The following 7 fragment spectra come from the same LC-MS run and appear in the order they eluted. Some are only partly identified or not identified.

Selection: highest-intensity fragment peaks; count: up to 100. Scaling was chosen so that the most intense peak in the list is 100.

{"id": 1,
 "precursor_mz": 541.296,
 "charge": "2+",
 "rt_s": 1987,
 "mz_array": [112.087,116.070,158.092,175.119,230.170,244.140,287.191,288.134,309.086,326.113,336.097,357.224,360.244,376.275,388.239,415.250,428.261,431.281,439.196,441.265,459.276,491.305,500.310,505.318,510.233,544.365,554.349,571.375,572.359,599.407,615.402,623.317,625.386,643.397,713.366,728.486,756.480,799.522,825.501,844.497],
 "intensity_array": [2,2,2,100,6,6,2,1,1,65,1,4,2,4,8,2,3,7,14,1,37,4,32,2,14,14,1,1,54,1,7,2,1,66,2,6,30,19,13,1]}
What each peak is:
mz,ion
175.119,y1+ +R
326.113,y2+ +C(triox)
439.196,y3+ +I
510.233,y4+ +A
623.317,y5+ +I
287.191,b1+ +(tmt)-G
388.239,b2+ +T
459.276,b3+ +A
572.359,b4+ +I
643.397,b5+ +A
756.480,b6+ +I
158.092,y1-NH3+
309.086,y2-NH3+
441.265,b3-H2O+
554.349,b4-H2O+
625.386,b5-H2O+
360.244,a2+
431.281,a3+
544.365,a4+
615.402,a5+
728.486,a6+
112.087,immonium R-NH3
230.170,tag ion
Proposed sequence: (tmt)-GTAIAIC(triox)R
Chance of being right: 90%
Chemical formula: C41[13C]4H81N12[15N]O15S

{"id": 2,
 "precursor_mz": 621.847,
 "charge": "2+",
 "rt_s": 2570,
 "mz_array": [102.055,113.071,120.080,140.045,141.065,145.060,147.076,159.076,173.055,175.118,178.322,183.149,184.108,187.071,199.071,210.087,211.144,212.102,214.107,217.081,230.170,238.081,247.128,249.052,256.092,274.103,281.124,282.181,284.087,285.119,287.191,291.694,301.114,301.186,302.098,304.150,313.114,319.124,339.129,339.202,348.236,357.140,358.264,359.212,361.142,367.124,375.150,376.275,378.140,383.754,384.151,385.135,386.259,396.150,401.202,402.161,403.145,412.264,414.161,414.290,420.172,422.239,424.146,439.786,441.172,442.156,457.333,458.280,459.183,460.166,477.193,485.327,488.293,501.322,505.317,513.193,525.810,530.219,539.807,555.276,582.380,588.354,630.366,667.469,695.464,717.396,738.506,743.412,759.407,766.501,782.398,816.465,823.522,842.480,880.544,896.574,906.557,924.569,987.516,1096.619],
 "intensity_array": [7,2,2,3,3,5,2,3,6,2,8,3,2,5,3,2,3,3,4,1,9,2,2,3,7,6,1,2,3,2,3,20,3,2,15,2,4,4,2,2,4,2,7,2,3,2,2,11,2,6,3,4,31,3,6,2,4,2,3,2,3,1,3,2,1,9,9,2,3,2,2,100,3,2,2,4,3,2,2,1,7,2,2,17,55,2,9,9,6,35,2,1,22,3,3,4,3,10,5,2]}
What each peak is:
mz,ion
319.124,y3+ +NGE
420.172,y4+ +T
477.193,y5+ +G
287.191,b1+ +(tmt)-G
386.259,b2+ +V
485.327,b3+ +V
582.380,b4+ +P
695.464,b5+ +L
766.501,b6+ +A
823.522,b7+ +G
924.569,b8+ +T
187.071,y2-H2O+
301.114,y3-H2O+
302.098,y3-NH3+
402.161,y4-H2O+
403.145,y4-NH3+
459.183,y5-H2O+
460.166,y5-NH3+
530.219,y6-H2O+
906.557,b8-H2O+
358.264,a2+
457.333,a3+
667.469,a5+
738.506,a6+
896.574,a8+
141.065,GT-H2O internal
159.076,GT internal
183.149,PL-CO internal
211.144,PL internal
282.181,PLA internal
339.202,PLAG internal
102.055,immonium E
230.170,tag ion
Proposed sequence: (tmt)-GVVPLAGTNGE
Chance of being right: 99%
Chemical formula: C51[13C]4H92N13[15N]O18

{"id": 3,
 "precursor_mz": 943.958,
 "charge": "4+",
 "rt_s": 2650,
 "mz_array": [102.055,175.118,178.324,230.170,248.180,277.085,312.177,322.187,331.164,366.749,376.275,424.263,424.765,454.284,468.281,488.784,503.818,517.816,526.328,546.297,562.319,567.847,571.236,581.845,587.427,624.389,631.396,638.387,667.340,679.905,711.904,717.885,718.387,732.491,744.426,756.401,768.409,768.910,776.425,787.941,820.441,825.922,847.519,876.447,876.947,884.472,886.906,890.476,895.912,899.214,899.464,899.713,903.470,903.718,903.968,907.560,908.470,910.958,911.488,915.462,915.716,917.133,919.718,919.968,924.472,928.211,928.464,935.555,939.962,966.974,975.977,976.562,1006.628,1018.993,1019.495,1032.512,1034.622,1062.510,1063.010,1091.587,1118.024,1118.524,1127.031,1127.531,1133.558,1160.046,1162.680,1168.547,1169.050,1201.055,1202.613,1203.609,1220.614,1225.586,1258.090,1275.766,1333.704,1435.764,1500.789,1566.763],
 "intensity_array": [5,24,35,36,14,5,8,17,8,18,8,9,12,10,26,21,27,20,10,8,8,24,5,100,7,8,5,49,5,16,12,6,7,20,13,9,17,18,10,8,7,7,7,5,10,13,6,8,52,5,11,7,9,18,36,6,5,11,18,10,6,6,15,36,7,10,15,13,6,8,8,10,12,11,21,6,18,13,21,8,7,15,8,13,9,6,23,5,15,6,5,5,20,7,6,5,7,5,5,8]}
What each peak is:
mz,ion
175.118,y1+ +R
732.491,y4+ +TK(tmt)V
366.749,y4++
847.519,y5+ +D
424.263,y5++
976.562,y6+ +E
488.784,y6++
1091.587,y7+ +D
546.297,y7++
1333.704,y9+ +IE
717.885,y10++ +T
768.409,y11++ +T
825.922,y12++ +N(deam)
876.447,y13++ +T
919.968,y14++ +S
587.427,b1+ +(tmt)-K(tmt)
424.765,b4++ +SSS
935.555,b5+ +S
468.281,b5++
1034.622,b6+ +V
517.816,b6++
1162.680,b7+ +Q
581.845,b7++
1275.766,b8+ +L
638.387,b8++
711.904,b9++ +M(ox)
776.425,b10++ +E
1202.613,y8-H2O+
1203.609,y8-NH3+
910.958,y14-H2O++
975.977,y15-NH3++
1018.993,y16-H3PO4++
1062.510,y17-H3PO4++
1127.031,y18-H3PO4++
907.560,a5+
1006.628,a6+
277.085,M(ox)E internal
102.055,immonium E
230.170,tag ion
718.387,y10++ M+1
768.910,y11++ M+1
1019.495,y16-H3PO4++ M+1
1063.010,y17-H3PO4++ M+1
1127.531,y18-H3PO4++ M+1
Proposed sequence: (tmt)-K(tmt)SSSSVQLM(ox)ESS(ph)ESTN(deam)TTIEDEDTK(tmt)VR
Chance of being right: 90%
Chemical formula: C143[13C]12H262N36[15N]3O64PS

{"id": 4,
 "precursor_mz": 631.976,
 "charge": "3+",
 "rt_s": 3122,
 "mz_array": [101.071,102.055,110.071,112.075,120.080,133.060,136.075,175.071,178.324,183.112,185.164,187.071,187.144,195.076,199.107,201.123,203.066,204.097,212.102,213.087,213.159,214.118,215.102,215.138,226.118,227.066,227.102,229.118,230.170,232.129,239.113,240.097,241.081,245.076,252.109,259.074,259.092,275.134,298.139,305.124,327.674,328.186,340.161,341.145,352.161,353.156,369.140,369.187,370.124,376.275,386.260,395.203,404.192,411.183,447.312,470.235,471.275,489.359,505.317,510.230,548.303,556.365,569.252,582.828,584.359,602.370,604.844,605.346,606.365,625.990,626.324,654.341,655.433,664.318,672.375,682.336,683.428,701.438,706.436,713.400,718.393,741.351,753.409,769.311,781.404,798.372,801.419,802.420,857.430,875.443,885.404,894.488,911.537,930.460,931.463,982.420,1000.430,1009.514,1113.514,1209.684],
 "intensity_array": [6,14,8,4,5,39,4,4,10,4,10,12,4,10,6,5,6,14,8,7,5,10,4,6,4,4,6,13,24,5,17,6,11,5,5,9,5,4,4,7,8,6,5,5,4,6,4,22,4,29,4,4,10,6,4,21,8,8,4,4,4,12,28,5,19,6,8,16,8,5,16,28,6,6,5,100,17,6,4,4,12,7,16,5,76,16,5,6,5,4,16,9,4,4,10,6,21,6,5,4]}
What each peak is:
mz,ion
232.129,y2+ +NV
369.187,y3+ +H
470.235,y4+ +T
626.324,y6+ +GV
741.351,y7+ +D
798.372,y8+ +G
885.404,y9+ +S
1000.430,y10+ +D
1113.514,y11+ +L
411.183,b1+ +(tmt)-T(ph)
569.252,b3+ +TG
682.336,b4+ +I
781.404,b5+ +V
894.488,b6+ +L
1009.514,b7+ +D
214.118,y2-H2O+
215.102,y2-NH3+
352.161,y3-NH3+
982.420,y10-H2O+
471.275,b3-H3PO4+
584.359,b4-H3PO4+
683.428,b5-H3PO4+
911.537,b7-H3PO4+
654.341,a4+
753.409,a5+
175.071,DS-CO internal
183.112,VT-H2O internal
185.164,IV-CO internal
201.123,VT internal
203.066,DS internal
213.159,IV internal
229.118,LD internal
239.113,TH internal
252.109,HN internal
328.186,VLD internal
353.156,THN internal
395.203,GVTH internal
110.071,immonium H
230.170,tag ion
Proposed sequence: (tmt)-T(ph)TGIVLDSGDGVTHNV
Chance of being right: 75%
Competing matches: (tmt)-TT(ph)GIVLDSGDGVTHNV - 25%
Too few site-determining ions to place the modification firmly.

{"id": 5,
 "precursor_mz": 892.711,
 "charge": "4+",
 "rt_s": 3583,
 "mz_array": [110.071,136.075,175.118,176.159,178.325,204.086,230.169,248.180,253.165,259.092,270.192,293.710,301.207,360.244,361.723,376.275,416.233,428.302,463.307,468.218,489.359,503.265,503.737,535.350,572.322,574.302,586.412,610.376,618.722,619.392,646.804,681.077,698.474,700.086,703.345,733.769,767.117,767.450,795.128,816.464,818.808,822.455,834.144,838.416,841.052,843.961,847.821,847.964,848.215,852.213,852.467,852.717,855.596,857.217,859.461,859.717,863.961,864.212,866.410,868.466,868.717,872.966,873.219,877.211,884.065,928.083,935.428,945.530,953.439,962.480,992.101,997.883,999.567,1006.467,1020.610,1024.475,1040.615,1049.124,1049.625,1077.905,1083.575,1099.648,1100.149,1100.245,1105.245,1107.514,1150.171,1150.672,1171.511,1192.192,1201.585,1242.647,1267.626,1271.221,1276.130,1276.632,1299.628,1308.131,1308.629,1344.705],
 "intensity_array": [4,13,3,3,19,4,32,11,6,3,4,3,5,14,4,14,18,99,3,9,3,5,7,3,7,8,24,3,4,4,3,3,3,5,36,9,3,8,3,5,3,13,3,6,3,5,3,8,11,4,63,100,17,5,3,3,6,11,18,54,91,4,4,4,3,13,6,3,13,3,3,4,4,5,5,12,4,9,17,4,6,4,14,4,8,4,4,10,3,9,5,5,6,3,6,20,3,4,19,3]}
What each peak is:
mz,ion
376.275,y1+ +K(tmt)
489.359,y2+ +L
586.412,y3+ +P
293.710,y3++
855.596,y5+ +LR
428.302,y5++
535.350,y7++ +VD
301.207,b1+ +(tmt)-A
416.233,b2+ +D
503.265,b3+ +S
574.302,b4+ +A
703.345,b5+ +E
866.410,b6+ +Y
953.439,b7+ +S
1024.475,b8+ +A
1171.511,b9+ +M(ox)
884.065,y12-H2O++
992.101,y14-H3PO4++
1020.610,y15-H3PO4++
1049.124,y16-H3PO4++
1099.648,y17-H3PO4++
1150.171,y18-H3PO4++
935.428,b7-H2O+
1006.467,b8-H2O+
1107.514,b9-CH4SO+
1308.131,b22-H3PO4++
838.416,a6+
136.075,immonium Y
230.169,tag ion
1049.625,y16-H3PO4++ M+1
1150.672,y18-H3PO4++ M+1
Proposed sequence: (tmt)-ADSAEYSAM(ox)TTGGQ(deam)S(ph)SAK(tmt)LSVDLRPLK(tmt)
Chance of being right: 85%
Competing matches: something unlisted - 15%
Chemical formula: C141[13C]12H255N35[15N]3O54PS

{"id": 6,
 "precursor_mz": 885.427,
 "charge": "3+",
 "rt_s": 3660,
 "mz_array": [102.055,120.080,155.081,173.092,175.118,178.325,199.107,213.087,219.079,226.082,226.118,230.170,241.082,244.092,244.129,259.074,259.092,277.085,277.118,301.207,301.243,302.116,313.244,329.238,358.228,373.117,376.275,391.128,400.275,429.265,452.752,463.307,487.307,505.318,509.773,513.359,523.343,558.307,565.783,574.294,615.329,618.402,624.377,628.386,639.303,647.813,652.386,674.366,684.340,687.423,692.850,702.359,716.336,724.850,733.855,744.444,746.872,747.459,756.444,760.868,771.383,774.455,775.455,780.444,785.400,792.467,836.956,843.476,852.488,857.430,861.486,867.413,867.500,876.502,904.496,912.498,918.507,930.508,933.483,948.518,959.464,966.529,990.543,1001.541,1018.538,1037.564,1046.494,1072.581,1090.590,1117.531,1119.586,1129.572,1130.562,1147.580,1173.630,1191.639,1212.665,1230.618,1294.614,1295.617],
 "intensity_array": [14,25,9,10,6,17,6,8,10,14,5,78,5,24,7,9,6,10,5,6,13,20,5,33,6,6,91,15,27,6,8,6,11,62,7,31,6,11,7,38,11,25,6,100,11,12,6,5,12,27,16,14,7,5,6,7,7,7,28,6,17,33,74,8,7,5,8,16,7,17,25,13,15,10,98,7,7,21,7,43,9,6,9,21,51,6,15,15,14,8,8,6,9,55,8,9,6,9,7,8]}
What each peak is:
mz,ion
376.275,y1+ +K(tmt)
505.318,y2+ +E
618.402,y3+ +L
785.400,y4+ +S(ph)
959.464,y6+ +SS
1046.494,y7+ +S
1117.531,y8+ +A
329.238,b1+ +(tmt)-V
400.275,b2+ +A
513.359,b3+ +L
628.386,b4+ +D
775.455,b5+ +F
904.496,b6+ +E
1018.538,b7+ +N
1147.580,b8+ +E
1294.614,b9+ +M(ox)
487.307,y2-H2O+
687.423,y4-H3PO4+
774.455,y5-H3PO4+
861.486,y6-H3PO4+
948.518,y7-H3PO4+
1090.590,y9-H3PO4+
1191.639,y10-H3PO4+
1129.572,b8-H2O+
1130.562,b8-NH3+
1230.618,b9-CH4SO+
301.243,a1+
747.459,a5+
876.502,a6+
990.543,a7+
1119.586,a8+
155.081,AT-H2O internal
173.092,AT internal
219.079,M(ox)A internal
226.082,EN-H2O internal
226.118,ATA-H2O internal
244.092,EN internal
244.129,ATA internal
259.074,EM(ox)-H2O internal
277.085,EM(ox) internal
277.118,FE internal
373.117,NEM(ox)-H2O internal
391.128,NEM(ox) internal
102.055,immonium E
120.080,immonium F
230.170,tag ion
1295.617,b9+ M+1
Proposed sequence: (tmt)-VALDFENEM(ox)ATAASSSS(ph)LEK(tmt)
Chance of being right: 95%
Chemical formula: C104[13C]8H183N24[15N]2O43PS

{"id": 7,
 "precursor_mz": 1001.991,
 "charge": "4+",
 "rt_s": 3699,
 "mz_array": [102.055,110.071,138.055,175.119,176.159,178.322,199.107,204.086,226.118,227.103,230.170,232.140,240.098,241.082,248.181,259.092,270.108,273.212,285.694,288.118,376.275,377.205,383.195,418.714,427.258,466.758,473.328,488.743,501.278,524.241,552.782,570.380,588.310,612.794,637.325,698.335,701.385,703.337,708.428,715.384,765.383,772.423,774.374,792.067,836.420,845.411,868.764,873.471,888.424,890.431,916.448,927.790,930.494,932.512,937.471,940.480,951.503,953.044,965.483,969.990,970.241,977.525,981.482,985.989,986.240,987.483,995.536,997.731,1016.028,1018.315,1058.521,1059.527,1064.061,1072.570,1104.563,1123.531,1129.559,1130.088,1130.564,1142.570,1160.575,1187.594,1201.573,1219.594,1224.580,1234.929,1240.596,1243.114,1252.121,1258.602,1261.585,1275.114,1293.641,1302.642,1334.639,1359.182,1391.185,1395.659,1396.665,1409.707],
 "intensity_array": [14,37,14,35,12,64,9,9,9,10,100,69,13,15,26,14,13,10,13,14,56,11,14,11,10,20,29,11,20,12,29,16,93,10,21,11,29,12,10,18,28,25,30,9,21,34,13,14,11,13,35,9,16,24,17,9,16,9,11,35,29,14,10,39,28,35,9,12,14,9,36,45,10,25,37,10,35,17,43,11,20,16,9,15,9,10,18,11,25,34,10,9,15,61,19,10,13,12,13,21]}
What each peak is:
mz,ion
175.119,y1+ +R
232.140,y2+ +G
932.512,y6+
466.758,y6++
1104.563,y8+ +GD
552.782,y8++
1219.594,y9+ +D
1334.639,y19++
1391.185,y20++ +I
927.790,y20+++
524.241,b2+ +(tmt)-M(diox)M
637.325,b3+ +L
765.383,b4+ +Q
836.420,b5+ +A
937.471,b6+ +T
1123.531,b8+ +GE
1224.580,b9+ +T
1258.602,b27+++
1201.573,y9-H2O+
1275.114,y18-H2O++
1302.642,y19-CH4SO++
1359.182,y20-CH4SO++
985.989,parent-CH4SO++++
997.731,parent-NH3++++
270.108,TGE-H2O internal
288.118,TGE internal
102.055,immonium E
230.170,tag ion
986.240,parent-CH4SO++++ M+1
Proposed sequence: (tmt)-M(diox)MLQATGETITEDDIEELM(ox)K(tmt)DGDK(tmt)NNDGR
Chance of being right: 25%
Competing matches: (tmt)-MM(diox)LQATGETITEDDIEELM(ox)K(tmt)DGDK(tmt)NNDGR - 10%; something unlisted - 65%
Too few site-determining ions to place the modification firmly.

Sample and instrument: The sample material stems from Mus musculus. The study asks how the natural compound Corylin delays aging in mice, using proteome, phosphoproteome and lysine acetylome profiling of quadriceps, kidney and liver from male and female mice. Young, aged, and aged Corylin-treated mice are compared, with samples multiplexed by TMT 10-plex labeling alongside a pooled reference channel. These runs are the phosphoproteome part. Sample conditions: strain: C57BL/6J; material: quadriceps muscle; extract: TiO2 phosphopeptide enrichment (acetyl-lysine flow-through); sex: female; mixed groups: young, aged, aged + Corylin, pooled reference. The protein sample was treated with trypsin for digestion. The peptides were measured on Orbitrap Fusion Lumos.